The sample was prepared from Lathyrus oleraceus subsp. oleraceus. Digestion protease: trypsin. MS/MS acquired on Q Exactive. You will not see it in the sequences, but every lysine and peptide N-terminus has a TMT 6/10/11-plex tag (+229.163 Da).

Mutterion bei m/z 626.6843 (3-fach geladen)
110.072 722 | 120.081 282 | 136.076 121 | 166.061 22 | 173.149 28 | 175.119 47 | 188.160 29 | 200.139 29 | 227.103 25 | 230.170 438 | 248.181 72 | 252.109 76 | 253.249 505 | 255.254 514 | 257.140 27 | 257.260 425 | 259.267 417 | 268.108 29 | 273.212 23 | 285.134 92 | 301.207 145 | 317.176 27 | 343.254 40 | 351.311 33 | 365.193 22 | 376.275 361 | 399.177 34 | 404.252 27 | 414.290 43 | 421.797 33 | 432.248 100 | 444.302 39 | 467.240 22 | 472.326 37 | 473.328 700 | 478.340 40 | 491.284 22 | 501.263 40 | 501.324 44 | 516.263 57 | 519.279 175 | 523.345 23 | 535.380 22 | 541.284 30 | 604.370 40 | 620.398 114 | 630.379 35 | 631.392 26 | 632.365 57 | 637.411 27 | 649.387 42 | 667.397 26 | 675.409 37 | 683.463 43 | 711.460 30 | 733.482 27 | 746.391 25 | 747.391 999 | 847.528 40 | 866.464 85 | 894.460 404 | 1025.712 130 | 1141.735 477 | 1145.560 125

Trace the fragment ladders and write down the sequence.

Precursor m/z 626.6843, charge 3+, neutral mass 1877.031 Da.

y series read C-terminus first; origin at water plus a proton (19.018):
y1 376.275: +357.257 = K(+229.16)
y2 473.328: +97.053 = P
y3 620.398: +147.070 = F
y4 733.482: +113.084 = L/I
y5 847.528: +114.046 = N
The whole peptide (MH+) lies 1030.51 above the last y ion, matching an unresolved gap

The b-ion series, read from the N-terminus, with a start of 1.007 (one proton):
b1 301.207: +300.200 = A with the terminal +229.16
b2 432.248: +131.041 = M
b3 519.279: +87.031 = S
b4 632.365: +113.086 = L/I
b5 747.391: +115.026 = D
b6 894.460: +147.069 = F
b8 1145.560: +251.100 = perhaps H + N (order unknown)

From b 894.460, y 847.528 and the neutral mass: 137.06 = H

matched_peptide = AMSIDFHNLFPK; calculated_mass = 1877.028 Da. Caveat: nothing in these steps tells L from I.

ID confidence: 0.99
Identified fragments:
  110.072 imm(H)
  120.081 imm(F)
  230.170 tag ion
  252.109 int(HN)
  257.140 int(FH-CO)
  273.212 a1
  285.134 int(FH)
  301.207 b1
  365.193 int(HNL)
  376.275 y1
  399.177 int(FHN)
  404.252 a2
  432.248 b2
  473.328 y2
  491.284 a3
  516.263 b7^2
  519.279 b3
  604.370 a4
  620.398 y3
  632.365 b4
  733.482 y4
  747.391 b5
  847.528 y5
  866.464 a6
  894.460 b6
  1145.560 b8